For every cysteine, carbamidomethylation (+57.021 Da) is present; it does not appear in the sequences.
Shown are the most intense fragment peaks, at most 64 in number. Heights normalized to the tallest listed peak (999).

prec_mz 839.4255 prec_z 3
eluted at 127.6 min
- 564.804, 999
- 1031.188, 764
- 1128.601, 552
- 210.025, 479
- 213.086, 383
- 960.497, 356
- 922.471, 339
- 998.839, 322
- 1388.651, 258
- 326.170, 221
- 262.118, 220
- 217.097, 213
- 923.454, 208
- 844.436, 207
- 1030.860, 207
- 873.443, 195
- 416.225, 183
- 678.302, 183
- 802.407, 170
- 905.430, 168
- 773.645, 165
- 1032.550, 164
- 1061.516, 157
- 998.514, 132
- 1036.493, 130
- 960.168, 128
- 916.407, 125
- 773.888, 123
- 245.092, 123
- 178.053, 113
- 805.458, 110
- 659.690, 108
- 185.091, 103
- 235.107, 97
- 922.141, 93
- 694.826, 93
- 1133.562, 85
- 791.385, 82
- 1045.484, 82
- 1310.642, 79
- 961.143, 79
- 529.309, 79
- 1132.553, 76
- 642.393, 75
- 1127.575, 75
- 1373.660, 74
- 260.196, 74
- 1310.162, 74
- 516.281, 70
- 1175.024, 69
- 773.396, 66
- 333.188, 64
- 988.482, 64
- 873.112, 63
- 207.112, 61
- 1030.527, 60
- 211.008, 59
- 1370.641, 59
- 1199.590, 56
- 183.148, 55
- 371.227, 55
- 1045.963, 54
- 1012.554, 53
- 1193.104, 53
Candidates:
* KKGLEMDPIDCTPPEYILPGSR (0.90)
PTMs: only the fixed ones
Formula: C110H178N28O35S2
Calculated monoisotopic mass: 2515.2451 Da
Bond coverage: 10 of 21
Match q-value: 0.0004
Neutral mass: 2515.255 Da
Order not fixed by the main ion series: K1-L4, E5-D7, P8-I9, C11-T12, P14-E15, P19-R22
Identified fragments: 416.225 y4; 529.309 y5; 642.393 y6; 805.458 y7; 516.281 y9²⁺; 1128.601 y10; 564.804 y10²⁺; 1045.484 y18²⁺; 802.407 b7; 1012.554 b9; 1127.575 b10; 1388.651 b12; 694.826 b12²⁺; 1370.641 b12-H2O; 326.170 DPI internal

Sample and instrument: Species listed for the study: Homo sapiens and Mus musculus. Cleaved with trypsin. Instrument = Q Exactive.